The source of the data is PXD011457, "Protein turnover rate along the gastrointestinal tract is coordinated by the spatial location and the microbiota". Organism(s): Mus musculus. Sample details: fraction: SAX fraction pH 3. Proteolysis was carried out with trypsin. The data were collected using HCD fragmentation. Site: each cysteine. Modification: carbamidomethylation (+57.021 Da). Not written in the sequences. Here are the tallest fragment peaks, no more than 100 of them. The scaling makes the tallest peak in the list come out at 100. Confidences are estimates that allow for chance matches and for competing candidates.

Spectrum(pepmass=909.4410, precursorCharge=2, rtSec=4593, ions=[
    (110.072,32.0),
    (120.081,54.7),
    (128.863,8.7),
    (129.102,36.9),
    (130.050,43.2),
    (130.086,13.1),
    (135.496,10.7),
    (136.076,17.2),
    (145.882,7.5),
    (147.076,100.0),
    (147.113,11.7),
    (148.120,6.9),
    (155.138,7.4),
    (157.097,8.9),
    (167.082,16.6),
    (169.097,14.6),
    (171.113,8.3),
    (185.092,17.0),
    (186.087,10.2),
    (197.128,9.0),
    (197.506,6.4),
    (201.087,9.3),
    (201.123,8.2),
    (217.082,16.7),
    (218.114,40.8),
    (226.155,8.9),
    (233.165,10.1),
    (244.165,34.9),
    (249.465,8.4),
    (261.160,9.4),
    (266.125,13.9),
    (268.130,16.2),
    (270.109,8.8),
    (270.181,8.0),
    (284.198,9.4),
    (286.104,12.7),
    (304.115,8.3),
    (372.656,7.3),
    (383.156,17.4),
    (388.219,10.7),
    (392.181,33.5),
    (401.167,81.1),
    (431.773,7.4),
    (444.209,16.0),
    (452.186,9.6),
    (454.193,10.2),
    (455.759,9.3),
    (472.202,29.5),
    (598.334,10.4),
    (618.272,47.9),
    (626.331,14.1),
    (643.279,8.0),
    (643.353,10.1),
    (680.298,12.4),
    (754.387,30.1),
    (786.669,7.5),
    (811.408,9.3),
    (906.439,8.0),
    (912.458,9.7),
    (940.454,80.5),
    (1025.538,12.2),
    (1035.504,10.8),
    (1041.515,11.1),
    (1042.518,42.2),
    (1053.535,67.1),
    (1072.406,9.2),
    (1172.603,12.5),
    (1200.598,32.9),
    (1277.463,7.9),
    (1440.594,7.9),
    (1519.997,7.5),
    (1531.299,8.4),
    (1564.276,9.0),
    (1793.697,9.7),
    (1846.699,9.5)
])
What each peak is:
- 147.076: y1 +Q
- 218.114: y2 +A
- 618.272: y6
- 261.160: b2 +FL
- 626.331: b5 +LDH
- 754.387: b6 +Q
- 811.408: b7 +G
- 940.454: b8 +E
- 1053.535: b9 +L
- 1200.598: b10 +F
- 130.050: y1-NH3
- 201.087: y2-NH3
- 233.165: a2
- 598.334: a5
- 912.458: a8
- 1025.538: a9
- 1172.603: a10
- 157.097: PS-CO internal
- 167.082: PS-H2O internal
- 185.092: PS internal
- 186.087: QG internal
- 217.082: TD internal
- 266.125: HQ internal
- 286.104: STD-H2O internal
- 304.115: STD internal
- 401.167: PSTD internal
- 452.186: HQGE internal
- 472.202: PSTDA internal
- 110.072: immonium H
- 120.081: immonium F
Interpretation: FLLDHQGELFPSTDAQ
How sure: 99%
Monoisotopic mass: 1816.8632 Da; Precursor mass error: +2.3 ppm; Explained intensity: 61%; Cleavages seen: 9 of 15; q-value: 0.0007; Protein's organism: Mus musculus; Measured neutral mass: 1816.867 Da; Cleavage: one end was not made by the enzyme; Stretches of unproven order: F1-L2, L3-H5, P11-D14